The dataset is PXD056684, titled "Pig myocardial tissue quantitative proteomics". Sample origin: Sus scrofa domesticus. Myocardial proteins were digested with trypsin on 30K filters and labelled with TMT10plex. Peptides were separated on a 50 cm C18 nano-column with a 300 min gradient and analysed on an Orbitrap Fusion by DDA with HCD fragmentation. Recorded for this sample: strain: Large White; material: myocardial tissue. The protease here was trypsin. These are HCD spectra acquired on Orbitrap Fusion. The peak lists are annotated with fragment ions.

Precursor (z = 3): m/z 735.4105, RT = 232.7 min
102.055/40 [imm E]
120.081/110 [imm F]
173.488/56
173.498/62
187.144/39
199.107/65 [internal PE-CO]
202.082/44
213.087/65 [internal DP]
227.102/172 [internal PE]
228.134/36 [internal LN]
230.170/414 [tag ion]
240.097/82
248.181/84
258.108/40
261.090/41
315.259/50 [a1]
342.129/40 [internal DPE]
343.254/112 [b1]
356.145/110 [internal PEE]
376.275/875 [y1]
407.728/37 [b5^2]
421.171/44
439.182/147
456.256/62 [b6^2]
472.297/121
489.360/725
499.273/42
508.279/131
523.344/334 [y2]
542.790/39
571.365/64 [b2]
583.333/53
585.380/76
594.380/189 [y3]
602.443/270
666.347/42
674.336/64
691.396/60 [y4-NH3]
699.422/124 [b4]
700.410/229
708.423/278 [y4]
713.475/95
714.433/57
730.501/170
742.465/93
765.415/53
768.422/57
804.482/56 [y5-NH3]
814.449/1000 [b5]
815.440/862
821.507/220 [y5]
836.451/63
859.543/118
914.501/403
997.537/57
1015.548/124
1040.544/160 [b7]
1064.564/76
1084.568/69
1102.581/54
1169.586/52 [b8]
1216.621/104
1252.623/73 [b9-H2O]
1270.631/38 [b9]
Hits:
1. (+229.16)-LK(+100.02)GADPEETILNAFK(+229.16), 90%
Modifications: a TMT 6/10/11-plex tag on the N-terminus, succinylation on K2 and a TMT 6/10/11-plex tag on K15 | Chemical formula: C94[13C]8H164N20[15N]2O31 | Calculated mass: 2203.2142 Da | Explained intensity: 50% | Cleavages seen: 13 of 14 | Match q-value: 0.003